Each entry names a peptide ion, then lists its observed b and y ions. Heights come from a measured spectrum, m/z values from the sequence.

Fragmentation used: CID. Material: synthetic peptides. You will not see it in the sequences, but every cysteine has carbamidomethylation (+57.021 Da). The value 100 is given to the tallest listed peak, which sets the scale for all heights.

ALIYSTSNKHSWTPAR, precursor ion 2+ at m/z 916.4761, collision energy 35
1657.833=5 b15; 1647.824=1 y14; 1586.796=1 b14; 1534.740=13 y13; 1489.743=18 b13; 1388.696=12 b12; 1371.676=27 y12; 1284.644=17 y11
1202.616=9 b11; 1183.597=21 y10; 1115.584=2 b10; 1096.565=18 y9; 982.522=18 y8; 978.525=7 b9; 854.427=100 y7; 850.430=4 b8
829.420=2 b15 2+; 824.416=35 y14 2+; 767.873=46 y13 2+; 745.375=4 b13 2+; 736.388=4 b7; 717.368=64 y6; 686.342=19 y12 2+; 649.356=2 b6
642.826=6 y11 2+; 630.336=16 y5; 592.302=3 y10 2+; 558.296=1 b10 2+; 548.308=3 b5; 461.276=4 b4; 444.257=17 y4; 343.209=15 y3
298.213=5 b3

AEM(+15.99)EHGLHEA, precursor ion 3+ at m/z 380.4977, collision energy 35
792.363=1 y7; 784.329=1 b7; 671.245=1 b6; 663.321=2 y6; 614.224=1 b5; 534.724=51 y9 2+; 526.262=44 y5; 525.719=44 b9 2+
477.165=5 b4; 470.203=100 y8 2+; 461.198=21 b8 2+; 356.156=24 y3; 348.122=5 b3; 336.126=5 b6 2+; 332.164=4 y6 2+; 307.616=7 b5 2+
263.635=1 y5 2+; 235.124=1 y4 2+; 219.098=4 y2; 201.087=26 b2

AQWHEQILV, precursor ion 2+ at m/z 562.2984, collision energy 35
1006.510=6 b8; 924.494=2 y7; 893.426=28 b7; 780.342=4 b6; 738.414=1 y6; 652.284=1 b5; 601.356=1 y5; 523.241=1 b4
503.759=100 b8 2+; 472.313=1 y4; 462.751=1 y7 2+; 447.217=15 b7 2+; 390.675=1 b6 2+; 386.182=1 b3; 344.254=1 y3; 262.124=1 b4 2+
231.170=8 y2; 200.103=1 b2

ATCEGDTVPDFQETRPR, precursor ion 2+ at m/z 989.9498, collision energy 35
1804.781=1 b16; 1707.728=5 b15; 1551.627=1 b14; 1517.734=1 y13; 1460.713=1 y12; 1450.579=3 b13; 1345.686=8 y11; 1244.638=4 y10
1193.478=1 b11; 1145.570=32 y9; 1048.517=2 y8; 1046.410=7 b10; 954.431=8 y16 2+; 933.490=100 y7; 903.907=5 y15 2+; 834.330=16 b8
786.422=7 y6; 759.371=23 y13 2+; 735.261=7 b7; 673.347=98 y11 2+; 658.363=4 y5; 634.214=7 b6; 622.823=3 y10 2+; 573.289=17 y9 2+
529.320=17 y4; 519.187=2 b5; 462.165=5 b4; 428.273=3 y3; 333.123=2 b3

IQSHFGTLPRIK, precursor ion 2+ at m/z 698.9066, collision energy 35
1283.722=1 y11; 1250.700=14 b11; 1155.663=38 y10; 1137.616=6 b10; 1068.631=15 y9; 981.515=2 b9; 931.572=77 y8; 884.462=37 b8
784.504=100 y7; 771.378=15 b7; 727.482=18 y6; 670.331=14 b6; 642.365=16 y11 2+; 626.435=37 y5; 625.854=26 b11 2+; 613.309=36 b5
578.335=91 y10 2+; 569.312=30 b10 2+; 534.819=30 y9 2+; 513.351=73 y4; 491.261=1 b9 2+; 466.290=15 y8 2+; 466.241=15 b4; 416.298=3 y3
386.193=2 b7 2+; 364.245=1 y6 2+; 329.182=4 b3; 260.197=2 y2; 242.150=7 b2